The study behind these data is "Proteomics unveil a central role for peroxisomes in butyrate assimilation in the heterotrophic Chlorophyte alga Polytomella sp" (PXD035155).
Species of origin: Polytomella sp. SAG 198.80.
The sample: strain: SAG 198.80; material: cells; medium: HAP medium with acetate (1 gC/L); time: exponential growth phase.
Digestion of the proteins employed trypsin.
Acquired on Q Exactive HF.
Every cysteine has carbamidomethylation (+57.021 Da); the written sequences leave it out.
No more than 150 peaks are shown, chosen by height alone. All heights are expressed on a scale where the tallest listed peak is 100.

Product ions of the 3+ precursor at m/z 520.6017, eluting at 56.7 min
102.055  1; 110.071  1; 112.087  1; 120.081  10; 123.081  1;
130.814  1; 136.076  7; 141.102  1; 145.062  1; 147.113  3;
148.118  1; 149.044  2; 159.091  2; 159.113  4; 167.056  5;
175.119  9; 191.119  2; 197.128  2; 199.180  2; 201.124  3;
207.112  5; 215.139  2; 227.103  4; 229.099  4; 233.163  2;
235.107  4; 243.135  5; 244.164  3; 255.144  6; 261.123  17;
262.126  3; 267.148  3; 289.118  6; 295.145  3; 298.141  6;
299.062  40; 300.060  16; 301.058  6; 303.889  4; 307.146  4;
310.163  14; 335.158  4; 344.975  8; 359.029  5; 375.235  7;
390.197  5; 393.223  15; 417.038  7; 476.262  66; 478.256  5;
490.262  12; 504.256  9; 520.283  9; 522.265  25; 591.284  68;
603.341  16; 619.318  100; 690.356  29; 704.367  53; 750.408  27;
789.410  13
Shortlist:
* AYLEFFVAPEAFR: 0.99
PTMs: none
Formula: C77H106N16O19
Mass error: +0.8 ppm
Explained intensity: 33%
Bond coverage: 6 of 12
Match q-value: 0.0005
Measured neutral mass: 1558.783 Da
Order not shown by the fragments: A1-Y2, L3-V7, A11-F12
Peak labels: 619.32 is y5, 690.36 is y6, 522.27 is y4, 393.22 is y3, 310.16 is y5^2+, 120.08 is imm(F), 504.26 is y4-18, 175.12 is y1, 136.08 is imm(Y), 298.14 is internal APE, 207.11 is a2, 235.11 is b2, 112.09 is imm(R-17), 102.06 is imm(E)